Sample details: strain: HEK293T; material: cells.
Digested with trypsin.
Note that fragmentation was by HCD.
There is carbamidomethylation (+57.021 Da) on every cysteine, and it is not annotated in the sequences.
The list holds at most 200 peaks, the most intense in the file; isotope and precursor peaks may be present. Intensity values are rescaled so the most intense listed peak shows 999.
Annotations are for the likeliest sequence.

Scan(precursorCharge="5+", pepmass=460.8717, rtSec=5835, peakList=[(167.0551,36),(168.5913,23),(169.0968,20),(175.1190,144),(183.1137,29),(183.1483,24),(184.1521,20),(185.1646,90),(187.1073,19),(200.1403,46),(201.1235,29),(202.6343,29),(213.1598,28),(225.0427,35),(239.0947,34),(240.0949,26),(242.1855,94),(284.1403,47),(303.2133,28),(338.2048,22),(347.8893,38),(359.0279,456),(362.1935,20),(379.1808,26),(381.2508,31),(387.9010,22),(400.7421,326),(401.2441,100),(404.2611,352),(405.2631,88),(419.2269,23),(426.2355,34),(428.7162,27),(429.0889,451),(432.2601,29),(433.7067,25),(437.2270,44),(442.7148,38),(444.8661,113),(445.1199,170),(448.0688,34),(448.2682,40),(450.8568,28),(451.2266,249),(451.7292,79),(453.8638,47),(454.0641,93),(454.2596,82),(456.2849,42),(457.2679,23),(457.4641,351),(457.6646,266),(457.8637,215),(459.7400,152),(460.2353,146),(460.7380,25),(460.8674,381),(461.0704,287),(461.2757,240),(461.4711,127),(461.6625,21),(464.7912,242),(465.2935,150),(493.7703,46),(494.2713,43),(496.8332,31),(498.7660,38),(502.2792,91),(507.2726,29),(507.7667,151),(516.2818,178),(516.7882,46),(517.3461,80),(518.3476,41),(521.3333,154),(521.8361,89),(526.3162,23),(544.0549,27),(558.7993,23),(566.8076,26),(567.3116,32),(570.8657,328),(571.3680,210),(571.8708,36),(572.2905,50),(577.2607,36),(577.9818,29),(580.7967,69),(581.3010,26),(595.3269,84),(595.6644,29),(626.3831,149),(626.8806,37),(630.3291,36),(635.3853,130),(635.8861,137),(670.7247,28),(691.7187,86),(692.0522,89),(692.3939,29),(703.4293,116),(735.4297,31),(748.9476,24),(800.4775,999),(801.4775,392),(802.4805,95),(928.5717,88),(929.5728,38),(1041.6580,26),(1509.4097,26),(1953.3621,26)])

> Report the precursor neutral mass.
Subtract 1.00728 from the m/z and multiply the result by 5: 2299.322 Da.

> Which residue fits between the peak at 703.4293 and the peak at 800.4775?
The step is 97.0482; proline (P) has residue mass 97.0528 and matches it.

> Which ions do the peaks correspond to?
y1 (175.1190); internal VI-CO (185.1646); y3^2 (202.6343); internal VI (213.1598); internal IK (242.1855); internal PW (284.1403); y2 (303.2133); y8^3 (347.8893); y6^2 (400.7421); y6^2 13C (401.2441); y3 (404.2611); y3 13C (405.2631); b4-CH4SO (426.2355); p-CH4SO^5 (448.0688); p-CH4SO^5 13C (448.2682); b8-NH3^2 (451.2266); b8-NH3^2 13C (451.7292); p-H2O^5 (457.2679); p-NH3^5 (457.4641); p-NH3^5 13C (457.6646); p-NH3^5 13C2 (457.8637); p^5 (460.8674); p^5 13C (461.0704); p^5 13C2 (461.2757); y7^2 (464.7912); y7^2 13C (465.2935); b9-H2O^2 (507.2726); b9-NH3^2 (507.7667); b9^2 (516.2818); b9^2 13C (516.7882); y4 (517.3461); y4 13C (518.3476); y8^2 (521.3333); y8^2 13C (521.8361); y9^2 (570.8657); y9^2 13C (571.3680); y9^2 13C2 (571.8708); b10-NH3^2 (572.2905); b5 (577.2607); b10^2 (580.7967); b10^2 13C (581.3010); b15^3 (595.3269); b15^3 13C (595.6644); y10-H2O^2 (626.3831); y10-H2O^2 13C (626.8806); b11^2 (630.3291); y10^2 (635.3853); y10^2 13C (635.8861); y17^3 (691.7187); y17^3 13C (692.0522); y5 (703.4293); y12^2 (748.9476); y6 (800.4775); y6 13C (801.4775); y6 13C2 (802.4805); y7 (928.5717); y7 13C (929.5728); y8 (1041.6580)

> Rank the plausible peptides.
KVDM[Oxidation]SKVNLEVIKPWITKR - 99%

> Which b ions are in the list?
b5, b9, b10, b11 and b15.